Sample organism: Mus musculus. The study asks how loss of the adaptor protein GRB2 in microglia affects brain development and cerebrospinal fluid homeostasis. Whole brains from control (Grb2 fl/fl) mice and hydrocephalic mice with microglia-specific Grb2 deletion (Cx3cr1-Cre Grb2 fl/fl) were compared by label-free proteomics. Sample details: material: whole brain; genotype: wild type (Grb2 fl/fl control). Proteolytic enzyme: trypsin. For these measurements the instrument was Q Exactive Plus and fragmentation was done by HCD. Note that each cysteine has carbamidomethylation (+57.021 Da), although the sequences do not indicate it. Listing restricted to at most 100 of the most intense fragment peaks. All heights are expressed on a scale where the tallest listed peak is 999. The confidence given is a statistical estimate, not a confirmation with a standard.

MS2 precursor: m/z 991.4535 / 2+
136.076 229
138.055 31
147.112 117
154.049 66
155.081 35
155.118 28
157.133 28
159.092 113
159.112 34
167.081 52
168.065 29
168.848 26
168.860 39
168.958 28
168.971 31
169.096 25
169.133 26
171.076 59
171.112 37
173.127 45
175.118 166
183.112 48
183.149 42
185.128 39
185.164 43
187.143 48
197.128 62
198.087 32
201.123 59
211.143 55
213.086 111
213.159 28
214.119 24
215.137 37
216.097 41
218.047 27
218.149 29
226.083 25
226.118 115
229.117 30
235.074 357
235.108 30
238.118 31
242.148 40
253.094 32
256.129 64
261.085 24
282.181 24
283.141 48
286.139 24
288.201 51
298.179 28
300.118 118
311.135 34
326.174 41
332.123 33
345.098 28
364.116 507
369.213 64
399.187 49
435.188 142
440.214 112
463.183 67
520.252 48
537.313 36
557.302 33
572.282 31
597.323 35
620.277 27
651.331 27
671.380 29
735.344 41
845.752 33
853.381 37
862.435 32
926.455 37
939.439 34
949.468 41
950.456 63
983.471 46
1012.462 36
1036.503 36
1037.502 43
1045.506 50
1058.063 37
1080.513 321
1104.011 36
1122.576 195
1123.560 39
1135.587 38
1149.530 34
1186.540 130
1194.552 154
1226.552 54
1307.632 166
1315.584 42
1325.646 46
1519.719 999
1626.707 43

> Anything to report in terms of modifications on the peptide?
Yes. Modification(s): oxidation on M2.

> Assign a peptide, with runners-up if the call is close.
SM(+15.99)EVPDLNPFTYYSFR
Assignment confidence: 0.99

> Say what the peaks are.
175.118 = y1, 572.282 = y4, 735.344 = y5, 1080.513 = y8, 1194.552 = y9, 1307.632 = y10, 1519.719 = y12, 235.074 = b2, 364.116 = b3, 463.183 = b4, 171.076 = b2-CH4SO, 300.118 = b3-CH4SO, 399.187 = b4-CH4SO, 435.188 = a4, 169.133 = internal VP-CO, 197.128 = internal VP, 201.123 = internal EV-CO, 213.086 = internal PD, 229.117 = internal EV, 235.108 = internal SF, 440.214 = internal PDLN, 136.076 = imm. Y

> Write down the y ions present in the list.
y1, y4, y5, y8, y9, y10 and y12.

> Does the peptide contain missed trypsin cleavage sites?
Missed cleavages: none.